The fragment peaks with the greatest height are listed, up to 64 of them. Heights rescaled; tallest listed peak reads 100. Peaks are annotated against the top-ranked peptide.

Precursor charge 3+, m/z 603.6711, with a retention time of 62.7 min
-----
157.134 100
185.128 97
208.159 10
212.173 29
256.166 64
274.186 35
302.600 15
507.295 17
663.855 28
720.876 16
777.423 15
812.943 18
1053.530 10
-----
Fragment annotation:
274.186	y2 +VR
507.295	y9²⁺
663.855	y12²⁺ +PTD
720.876	y13²⁺ +N
777.423	y14²⁺ +L
812.943	y15²⁺ +A
185.128	b2 +AI
256.166	b3 +A
157.134	a2
Peptide call: AIALNPTDGIVRGQEVR
Confidence: fairly high
Molecular formula: C77H133N25O25
Calculated monoisotopic mass: 1807.9904 Da
Precursor mass error: +0.6 ppm
Backbone bonds with an ion: 6 of 16
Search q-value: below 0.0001
Order not fixed by the main ion series: A1-I2, P6-D8, G9-E15, V16-R17

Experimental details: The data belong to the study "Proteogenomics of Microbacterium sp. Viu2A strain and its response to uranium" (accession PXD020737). Species: Microbacterium sp. Experimental condition: strain: Viu2A. Protease for the digest: trypsin. Spectra were acquired on Q Exactive HF.